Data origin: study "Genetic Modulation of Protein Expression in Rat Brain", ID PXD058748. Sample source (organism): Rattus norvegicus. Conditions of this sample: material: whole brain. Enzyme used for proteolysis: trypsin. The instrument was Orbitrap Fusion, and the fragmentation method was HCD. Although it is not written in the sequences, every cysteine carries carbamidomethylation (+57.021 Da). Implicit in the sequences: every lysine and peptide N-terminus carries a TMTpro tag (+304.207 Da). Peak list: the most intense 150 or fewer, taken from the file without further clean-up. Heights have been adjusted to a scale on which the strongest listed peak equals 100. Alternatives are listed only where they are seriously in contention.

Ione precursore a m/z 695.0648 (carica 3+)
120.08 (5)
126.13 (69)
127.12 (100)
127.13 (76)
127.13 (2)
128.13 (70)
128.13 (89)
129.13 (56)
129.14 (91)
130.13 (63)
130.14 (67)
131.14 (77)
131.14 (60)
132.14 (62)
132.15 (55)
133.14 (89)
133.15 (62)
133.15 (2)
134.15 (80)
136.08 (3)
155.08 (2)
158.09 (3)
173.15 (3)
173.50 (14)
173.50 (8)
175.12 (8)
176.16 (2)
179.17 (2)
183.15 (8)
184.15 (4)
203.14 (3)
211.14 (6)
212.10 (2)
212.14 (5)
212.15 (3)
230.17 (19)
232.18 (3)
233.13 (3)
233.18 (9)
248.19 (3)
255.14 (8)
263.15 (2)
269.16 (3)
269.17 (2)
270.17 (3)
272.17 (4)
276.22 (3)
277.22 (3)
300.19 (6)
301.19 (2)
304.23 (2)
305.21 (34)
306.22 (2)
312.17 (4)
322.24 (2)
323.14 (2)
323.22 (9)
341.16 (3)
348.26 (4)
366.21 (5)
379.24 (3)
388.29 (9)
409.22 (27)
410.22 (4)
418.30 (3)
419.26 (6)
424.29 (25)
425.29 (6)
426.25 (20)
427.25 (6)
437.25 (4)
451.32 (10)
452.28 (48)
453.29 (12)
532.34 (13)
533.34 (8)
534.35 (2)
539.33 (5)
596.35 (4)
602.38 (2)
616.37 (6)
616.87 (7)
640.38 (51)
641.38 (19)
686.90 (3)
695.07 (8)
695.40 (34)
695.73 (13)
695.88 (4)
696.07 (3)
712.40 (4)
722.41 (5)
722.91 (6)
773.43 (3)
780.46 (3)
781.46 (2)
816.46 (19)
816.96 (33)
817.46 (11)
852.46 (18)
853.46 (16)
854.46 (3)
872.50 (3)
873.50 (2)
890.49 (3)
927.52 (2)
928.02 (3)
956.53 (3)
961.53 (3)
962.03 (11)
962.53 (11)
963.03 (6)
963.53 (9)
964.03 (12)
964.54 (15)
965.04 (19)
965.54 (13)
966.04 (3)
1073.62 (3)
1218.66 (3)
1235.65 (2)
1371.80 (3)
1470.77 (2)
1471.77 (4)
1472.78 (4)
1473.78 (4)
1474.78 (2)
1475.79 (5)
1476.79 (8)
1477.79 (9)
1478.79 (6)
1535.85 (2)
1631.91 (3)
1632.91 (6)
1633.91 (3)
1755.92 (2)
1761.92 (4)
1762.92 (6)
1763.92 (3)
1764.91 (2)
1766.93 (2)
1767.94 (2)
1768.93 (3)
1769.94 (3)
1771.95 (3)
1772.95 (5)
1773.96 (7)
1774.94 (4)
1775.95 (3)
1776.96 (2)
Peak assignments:
127.12 tag reporter
129.14 tag reporter
128.13 tag reporter
133.14 tag reporter
134.15 tag reporter
131.14 tag reporter
127.13 tag reporter
128.13 tag reporter
126.13 tag reporter
130.14 tag reporter
130.13 tag reporter
133.15 tag reporter
132.14 tag reporter
131.14 tag reporter
129.13 tag reporter
132.15 tag reporter
640.38 y6
452.28 b1
305.21 whole tag
816.96 y12²⁺ iso1
409.22 y4-NH3
424.29 a1
426.25 y4
641.38 y6 iso1
816.46 y12²⁺
852.46 y8
853.46 y8 iso1
453.29 b1 iso1
817.46 y12²⁺ iso2
695.07 prec³⁺
255.14 y2-NH3
175.12 y1
616.87 b5²⁺ iso1
1632.91 y12 iso1
425.29 a1 iso1
427.25 y4 iso1
722.91 b7²⁺ iso1
616.37 b5²⁺
539.33 y5
722.41 b7²⁺
120.08 imm(F)
410.22 y4-NH3 iso1
272.17 y2
712.40 b3
312.17 y3-NH3
1631.91 y12
1633.91 y12 iso2
158.09 y1-NH3
136.08 imm(Y)
780.46 internal PYSK
1371.80 y10
854.46 y8 iso2
270.17 y5²⁺
306.22 whole tag iso1
127.13 tag reporter
133.15 tag reporter
781.46 internal PYSK iso1
Proposed sequence: FPYSKPDTLPGPR (firm, 99%)
Mods: only the fixed ones; Monoisotopic mass: 2082.1759 Da; Precursor mass error: -1.6 ppm; Explained intensity: 76%